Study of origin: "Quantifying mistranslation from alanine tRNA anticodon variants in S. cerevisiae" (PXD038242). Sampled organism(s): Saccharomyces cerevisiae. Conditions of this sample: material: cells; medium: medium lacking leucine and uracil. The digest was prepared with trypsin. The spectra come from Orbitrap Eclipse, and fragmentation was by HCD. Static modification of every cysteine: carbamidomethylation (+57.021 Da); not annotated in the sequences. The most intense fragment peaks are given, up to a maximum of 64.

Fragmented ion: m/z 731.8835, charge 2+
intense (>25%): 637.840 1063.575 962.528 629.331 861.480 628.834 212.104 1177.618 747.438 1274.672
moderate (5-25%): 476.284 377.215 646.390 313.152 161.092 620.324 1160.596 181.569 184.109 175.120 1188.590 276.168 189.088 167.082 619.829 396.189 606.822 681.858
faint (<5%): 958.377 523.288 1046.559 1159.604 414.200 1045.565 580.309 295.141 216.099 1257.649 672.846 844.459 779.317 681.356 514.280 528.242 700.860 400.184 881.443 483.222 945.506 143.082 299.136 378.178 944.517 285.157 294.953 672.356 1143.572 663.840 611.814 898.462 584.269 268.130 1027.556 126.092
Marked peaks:
* 126.092 = imm(K(ac)-17)
* 161.092 = a2
* 175.120 = y1
* 184.109 = int. PN-28
* 189.088 = b2
* 212.104 = int. PN
* 216.099 = int. NT
* 268.130 = b3-18
* 276.168 = y2
* 295.141 = int. PNT-18
* 299.136 = int. SPN
* 313.152 = int. PNT
* 377.215 = y3
* 400.184 = b4
* 414.200 = int. PNTT
* 476.284 = y4
* 483.222 = b5-18
* 523.288 = y9-18^2
* 528.242 = int. PNTTN
* 580.309 = y10-18^2
* 584.269 = b6-18
* 628.834 = y11-18^2
* 629.331 = y11-17^2
* 637.840 = y11^2
* 646.390 = y5
* 672.356 = y12-18^2
* 672.846 = y12-17^2
* 681.356 = y12^2
* 681.858 = y12^2 iso1
* 747.438 = y6
* 844.459 = y7-17
* 861.480 = y7
* 944.517 = y8-18
* 945.506 = y8-17
* 962.528 = y8
* 1045.565 = y9-18
* 1046.559 = y9-17
* 1063.575 = y9
* 1159.604 = y10-18
* 1160.596 = y10-17
* 1177.618 = y10
* 1257.649 = y11-17
* 1274.672 = y11
Assignment: TSPNTTNTK(+42.01)VTTR, probability 99%
Bond coverage: 12 of 12 | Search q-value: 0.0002 | Neutral mass: 1461.752 Da | Order taken from the database: none